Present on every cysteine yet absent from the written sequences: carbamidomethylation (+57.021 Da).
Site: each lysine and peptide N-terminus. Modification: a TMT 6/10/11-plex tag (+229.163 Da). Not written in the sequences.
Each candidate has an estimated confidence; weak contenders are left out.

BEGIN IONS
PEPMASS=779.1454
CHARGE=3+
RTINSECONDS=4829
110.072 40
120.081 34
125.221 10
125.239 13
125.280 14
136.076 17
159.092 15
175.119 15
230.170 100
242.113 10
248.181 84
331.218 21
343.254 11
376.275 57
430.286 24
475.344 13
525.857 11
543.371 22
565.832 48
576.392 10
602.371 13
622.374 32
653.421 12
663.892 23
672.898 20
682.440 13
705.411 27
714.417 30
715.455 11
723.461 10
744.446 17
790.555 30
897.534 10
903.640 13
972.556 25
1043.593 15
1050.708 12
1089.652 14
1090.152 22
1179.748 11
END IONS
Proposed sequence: TVLSGGLDALEFIGKK
Match confidence: 85%
Next best: TVLSGGLDALEFLGKK (10%)
Modifications: only the fixed ones | Calculated monoisotopic mass: 2334.4131 Da | Share of listed intensity explained: 44% | Bond coverage: 11 of 15
Annotated peaks for the leading candidate: {"imm(F)": 120.081, "tag ion": 230.170, "b1": 331.218, "y1": 376.275, "b2": 430.286, "y5 2+": 525.857, "b3": 543.371, "y8 2+": 682.440, "b6": 744.446, "y3": 790.555, "y4": 903.640, "b8": 972.556, "b9": 1043.593, "y5": 1050.708, "y6": 1179.748}

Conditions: The biological material was derived from Gadus morhua. Liver lysed in urea, trypsin digested, TMT 10-plex labelled, high-pH reversed-phase fractionated into 8 fractions, 2-hour nano-LC gradient, Q Exactive HF. Experimental condition: material: liver. The digestion used trypsin. MS2 fragmentation method: HCD.